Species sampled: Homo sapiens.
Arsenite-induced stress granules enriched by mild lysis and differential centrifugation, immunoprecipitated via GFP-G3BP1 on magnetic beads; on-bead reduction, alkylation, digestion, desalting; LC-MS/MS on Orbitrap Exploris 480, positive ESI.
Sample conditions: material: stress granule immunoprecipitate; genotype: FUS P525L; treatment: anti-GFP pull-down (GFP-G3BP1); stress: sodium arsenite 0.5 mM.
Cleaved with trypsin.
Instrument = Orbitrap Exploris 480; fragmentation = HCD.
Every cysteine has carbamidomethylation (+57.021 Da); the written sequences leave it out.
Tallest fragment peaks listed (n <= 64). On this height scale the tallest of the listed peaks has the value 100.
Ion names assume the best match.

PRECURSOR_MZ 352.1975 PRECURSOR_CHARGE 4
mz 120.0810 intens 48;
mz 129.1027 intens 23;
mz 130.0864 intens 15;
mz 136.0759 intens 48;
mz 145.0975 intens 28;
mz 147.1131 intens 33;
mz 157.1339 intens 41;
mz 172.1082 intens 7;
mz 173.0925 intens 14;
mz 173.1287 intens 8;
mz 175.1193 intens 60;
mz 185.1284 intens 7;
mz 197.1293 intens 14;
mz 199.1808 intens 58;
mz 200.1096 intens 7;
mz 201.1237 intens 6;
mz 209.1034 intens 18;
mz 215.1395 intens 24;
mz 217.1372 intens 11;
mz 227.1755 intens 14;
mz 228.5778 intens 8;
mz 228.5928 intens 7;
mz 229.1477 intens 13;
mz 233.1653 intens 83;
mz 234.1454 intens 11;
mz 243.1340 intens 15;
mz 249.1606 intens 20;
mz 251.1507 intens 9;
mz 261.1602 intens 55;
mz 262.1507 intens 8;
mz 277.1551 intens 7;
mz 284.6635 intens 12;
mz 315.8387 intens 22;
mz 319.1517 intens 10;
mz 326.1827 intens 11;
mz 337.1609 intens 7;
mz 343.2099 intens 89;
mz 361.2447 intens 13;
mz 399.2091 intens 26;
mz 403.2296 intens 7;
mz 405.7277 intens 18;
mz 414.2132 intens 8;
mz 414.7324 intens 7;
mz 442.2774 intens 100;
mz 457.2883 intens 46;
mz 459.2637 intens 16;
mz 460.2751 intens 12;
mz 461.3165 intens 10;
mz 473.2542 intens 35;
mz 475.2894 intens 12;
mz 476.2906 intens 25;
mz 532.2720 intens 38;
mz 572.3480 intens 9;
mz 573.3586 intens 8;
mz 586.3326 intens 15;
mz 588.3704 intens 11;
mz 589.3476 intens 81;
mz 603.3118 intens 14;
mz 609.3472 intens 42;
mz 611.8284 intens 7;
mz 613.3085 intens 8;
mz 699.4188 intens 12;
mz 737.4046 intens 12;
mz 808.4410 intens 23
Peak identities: [(136.08, "immonium Y"), (157.13, "a2"), (175.12, "y1"), (185.13, "b2"), (200.11, "y3++"), (262.15, "y2"), (315.84, "y8+++"), (326.18, "b6-H2O++"), (337.16, "internal HAQ"), (399.21, "y3"), (414.21, "internal YIH"), (473.25, "y8++"), (609.35, "y5"), (737.40, "y6"), (808.44, "y7")]
Potential peptides: {"ALYIHAQPLHSR": "99%"}
Modified residues: none | Formula: C64H100N20O16 | Theoretical neutral mass: 1404.7626 Da | Mass error: -1.2 ppm | Share of listed intensity explained: 24% | Backbone bonds with an ion: 8 of 11 | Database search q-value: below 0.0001 | Organism: Homo sapiens | Stretches of unproven order: A1-L2, Y3-I4, P8-L9